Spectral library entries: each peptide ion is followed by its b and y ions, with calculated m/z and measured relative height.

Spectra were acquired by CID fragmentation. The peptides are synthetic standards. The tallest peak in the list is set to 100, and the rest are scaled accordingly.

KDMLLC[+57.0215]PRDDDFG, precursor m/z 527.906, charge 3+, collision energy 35
* 223.108, 3 y2
* 301.173, 5 b5 2+
* 381.188, 16 b6 2+
* 411.175, 2 y7 2+
* 453.162, 3 y4
* 488.254, 3 b4
* 491.190, 7 y8 2+
* 507.765, 1 b8 2+
* 601.338, 5 b5
* 622.792, 2 b10 2+
* 680.305, 74 b11 2+
* 727.308, 1 y12 2+
* 753.839, 100 b12 2+
* 761.368, 2 b6
* 821.342, 5 y7

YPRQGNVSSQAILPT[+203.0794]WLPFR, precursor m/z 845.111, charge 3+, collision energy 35
* 417.224, 2 b3
* 419.240, 16 y3
* 495.244, 2 b9 2+
* 532.324, 6 y4
* 545.283, 3 b4
* 559.273, 8 b10 2+
* 560.295, 16 y7 2+
* 594.791, 38 b11 2+
* 602.305, 1 b5
* 616.837, 11 y8 2+
* 651.333, 90 b12 2+
* 673.379, 2 y9 2+
* 707.875, 97 b13 2+
* 708.898, 100 y10 2+
* 716.347, 3 b6
* 718.404, 8 y5
* 756.402, 8 b14 2+
* 772.927, 4 y11 2+
* 815.416, 11 b7
* 816.443, 11 y12 2+
* 902.448, 4 b8
* 908.465, 1 b15 2+
* 966.515, 1 y15 2+
* 989.480, 4 b9
* 1001.505, 2 b16 2+
* 1022.531, 2 y6
* 1058.047, 3 b17 2+
* 1059.055, 7 y17 2+
* 1117.538, 4 b10
* 1119.583, 92 y7
* 1185.632, 2 y19 2+
* 1188.576, 5 b11
* 1232.667, 44 y8
* 1301.660, 13 b12
* 1345.751, 8 y9
* 1414.744, 18 b13
* 1416.789, 6 y10

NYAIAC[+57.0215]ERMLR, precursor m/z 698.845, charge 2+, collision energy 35
* 278.114, 69 b2
* 288.203, 9 y2
* 349.151, 100 b3
* 419.243, 41 y3
* 462.235, 12 b4
* 468.231, 9 y7 2+
* 524.773, 9 y8 2+
* 533.272, 12 b5
* 560.292, 22 y9 2+
* 575.345, 88 y4
* 611.789, 3 b10 2+
* 641.823, 25 y10 2+
* 822.345, 12 b7
* 864.418, 12 y6
* 935.455, 25 y7
* 978.446, 19 b8
* 1048.539, 9 y8
* 1109.487, 16 b9
* 1119.576, 6 y9
* 1222.571, 84 b10

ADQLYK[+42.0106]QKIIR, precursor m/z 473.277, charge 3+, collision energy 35
* 175.119, 1 y1
* 187.071, 12 b2
* 265.195, 2 y4 2+
* 288.203, 4 y2
* 315.130, 16 b3
* 329.224, 3 y5 2+
* 401.287, 13 y3
* 414.277, 34 y6 2+
* 428.214, 14 b4
* 495.808, 97 y7 2+
* 509.272, 6 b8 2+
* 552.350, 60 y8 2+
* 565.814, 3 b9 2+
* 591.277, 7 b5
* 616.380, 100 y9 2+
* 657.441, 1 y5
* 673.893, 16 y10 2+
* 761.383, 1 b6
* 889.441, 1 b7

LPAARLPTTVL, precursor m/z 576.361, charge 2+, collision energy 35
* 211.144, 3 b2
* 231.170, 5 y2
* 282.181, 2 b3
* 332.218, 1 y3
* 353.218, 1 b4
* 410.756, 2 b8 2+
* 461.279, 15 b9 2+
* 509.319, 8 b5
* 510.814, 100 b10 2+
* 519.819, 51 y10 2+
* 530.318, 12 y5
* 622.404, 16 b6
* 643.403, 4 y6
* 799.504, 4 y7
* 820.504, 6 b8
* 870.541, 5 y8
* 921.552, 13 b9
* 941.578, 14 y9
* 1020.620, 4 b10
* 1038.631, 2 y10

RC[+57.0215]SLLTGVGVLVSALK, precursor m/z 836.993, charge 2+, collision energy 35
* 260.197, 8 y2
* 331.234, 7 y3
* 393.758, 2 y8 2+
* 404.171, 3 b3
* 418.266, 29 y4
* 444.242, 5 b8 2+
* 471.803, 5 y10 2+
* 472.753, 25 b9 2+
* 517.334, 24 y5
* 522.327, 39 y11 2+
* 578.829, 41 b11 2+
* 628.363, 19 b12 2+
* 630.419, 49 y6
* 635.411, 5 y13 2+
* 671.879, 15 b13 2+
* 678.927, 10 y14 2+
* 707.398, 20 b14 2+
* 729.487, 17 y7
* 731.387, 24 b6
* 758.942, 14 y15 2+
* 763.940, 20 b15 2+
* 786.508, 44 y8
* 788.408, 31 b7
* 885.577, 15 y9
* 887.477, 42 b8
* 942.598, 66 y10
* 944.498, 47 b9
* 1043.646, 100 y11
* 1156.730, 61 y12
* 1255.719, 56 b12
* 1269.814, 5 y13
* 1342.751, 15 b13
* 1356.846, 5 y14
* 1413.788, 39 b14
* 1516.877, 7 y15
* 1526.872, 44 b15

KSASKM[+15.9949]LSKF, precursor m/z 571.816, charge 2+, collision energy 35
* 216.134, 5 b2
* 294.181, 7 y2
* 374.203, 1 b4
* 381.213, 6 y3
* 425.229, 2 b8 2+
* 428.733, 1 y7 2+
* 489.276, 100 b9 2+
* 494.297, 4 y4
* 502.298, 8 b5
* 507.768, 40 y9 2+
* 641.333, 4 y5
* 762.418, 9 b7
* 769.428, 4 y6
* 849.450, 20 b8
* 856.460, 5 y7
* 927.497, 9 y8
* 1014.529, 18 y9

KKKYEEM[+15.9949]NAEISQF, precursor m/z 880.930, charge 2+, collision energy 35
* 257.197, 1 b2
* 294.145, 3 y2
* 381.177, 8 y3
* 385.292, 3 b3
* 494.261, 5 y4
* 548.355, 2 b4
* 569.782, 1 b9 2+
* 623.304, 3 y5
* 634.303, 5 b10 2+
* 677.398, 12 b5
* 690.845, 27 b11 2+
* 694.341, 1 y6
* 734.361, 16 b12 2+
* 752.835, 2 y12 2+
* 798.390, 100 b13 2+
* 806.441, 9 b6
* 808.384, 4 y7
* 816.882, 18 y13 2+
* 953.476, 4 b7
* 955.419, 3 y8
* 1067.519, 4 b8
* 1084.462, 3 y9
* 1138.556, 9 b9
* 1213.504, 1 y10
* 1267.599, 22 b10
* 1376.568, 3 y11
* 1380.683, 34 b11
* 1467.715, 11 b12
* 1504.662, 4 y12

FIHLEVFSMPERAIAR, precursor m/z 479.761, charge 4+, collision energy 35
* 261.160, 1 b2
* 271.496, 8 y7 3+
* 293.693, 1 y5 2+
* 315.176, 4 y8 3+
* 320.676, 6 b5 2+
* 344.187, 4 y9 3+
* 358.214, 3 y6 2+
* 370.211, 15 b6 2+
* 393.210, 40 y10 3+
* 398.219, 3 b3
* 406.741, 100 y7 2+
* 426.233, 5 y11 3+
* 430.277, 28 y4
* 443.745, 29 b7 2+
* 469.247, 1 y12 3+
* 472.261, 25 y8 2+
* 487.261, 2 b8 2+
* 506.941, 5 y13 3+
* 511.303, 2 b4
* 515.777, 92 y9 2+
* 552.781, 17 b9 2+
* 581.308, 2 b15 3+
* 586.378, 1 y5
* 589.311, 61 y10 2+
* 590.322, 12 y15 3+
* 638.845, 6 y11 2+
* 640.345, 14 b5
* 739.414, 27 b6
* 886.482, 4 b7
* 973.514, 5 b8

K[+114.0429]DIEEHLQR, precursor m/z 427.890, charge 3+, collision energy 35
* 175.119, 5 y1
* 277.164, 14 y4 2+
* 303.178, 18 y2
* 341.685, 57 y5 2+
* 358.172, 10 b2
* 365.174, 2 b5 2+
* 406.206, 11 y6 2+
* 416.262, 100 y3
* 433.704, 6 b6 2+
* 462.749, 72 y7 2+
* 471.256, 4 b3
* 490.246, 7 b7 2+
* 520.262, 37 y8 2+
* 553.320, 7 y4
* 554.275, 6 b8 2+
* 600.299, 20 b4
* 682.363, 4 y5
* 729.341, 4 b5
* 811.406, 2 y6
* 866.400, 1 b6
* 924.490, 2 y7
* 1039.517, 1 y8

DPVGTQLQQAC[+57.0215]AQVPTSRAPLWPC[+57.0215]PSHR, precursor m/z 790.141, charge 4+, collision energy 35
* 312.178, 2 y2
* 369.177, 1 b4
* 377.177, 8 y6 2+
* 470.225, 4 b5
* 488.582, 1 y12 3+
* 496.263, 5 y4
* 554.616, 9 y14 3+
* 575.285, 1 y9 2+
* 587.639, 2 y15 3+
* 598.283, 3 b6
* 610.803, 2 y10 2+
* 630.325, 2 y16 3+
* 654.004, 4 y17 3+
* 656.293, 3 y5
* 688.854, 2 y11 2+
* 707.347, 3 y18 3+
* 711.367, 5 b7
* 731.026, 4 y19 3+
* 732.370, 5 y12 2+
* 753.346, 17 y6
* 773.713, 10 y20 3+
* 782.894, 3 y13 2+
* 816.399, 3 y21 3+
* 831.420, 100 y14 2+
* 839.426, 7 b8
* 854.094, 3 y22 3+
* 880.954, 11 y15 2+
* 896.780, 4 y23 3+
* 930.462, 4 y24 3+
* 939.425, 2 y7
* 944.984, 9 y16 2+
* 967.484, 7 b9
* 969.479, 2 b18 2+
* 980.502, 11 y17 2+
* 982.492, 8 y26 3+
* 995.148, 3 b27 3+
* 1004.997, 4 b19 2+
* 1014.843, 4 y27 3+
* 1038.521, 6 b10
* 1052.509, 2 y8
* 1053.523, 2 b20 2+
* 1060.517, 5 y18 2+
* 1096.036, 2 y19 2+
* 1110.066, 10 b21 2+
* 1160.065, 2 y20 2+
* 1198.552, 2 b11
* 1203.105, 7 b22 2+
* 1397.648, 2 b13
* 1496.716, 1 b14

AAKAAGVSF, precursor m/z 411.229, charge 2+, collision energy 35
* 143.081, 8 b2
* 166.086, 35 y1
* 207.129, 3 b5 2+
* 253.118, 100 y2
* 271.176, 4 b3
* 328.690, 9 b8 2+
* 342.214, 5 b4
* 352.187, 2 y3
* 470.272, 3 b6
* 480.245, 3 y5
* 551.282, 6 y6
* 569.341, 93 b7
* 656.373, 55 b8
* 679.377, 38 y7
* 750.414, 1 y8

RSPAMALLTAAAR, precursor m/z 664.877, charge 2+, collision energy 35
* 244.140, 13 b2
* 317.193, 6 y3
* 341.193, 3 b3
* 364.200, 6 b7 2+
* 388.230, 10 y4
* 393.745, 3 y8 2+
* 412.230, 6 b4
* 420.742, 10 b8 2+
* 459.265, 3 y9 2+
* 471.265, 10 b9 2+
* 489.278, 16 y5
* 542.303, 6 b11 2+
* 543.271, 19 b5
* 577.821, 3 b12 2+
* 586.826, 19 y12 2+
* 602.362, 16 y6
* 614.308, 26 b6
* 715.446, 23 y7
* 727.392, 32 b7
* 786.483, 19 y8
* 840.476, 26 b8
* 917.524, 23 y9
* 941.524, 16 b9
* 988.561, 6 y10
* 1012.561, 19 b10
* 1083.598, 29 b11
* 1085.614, 100 y11
* 1154.635, 61 b12
* 1172.646, 81 y12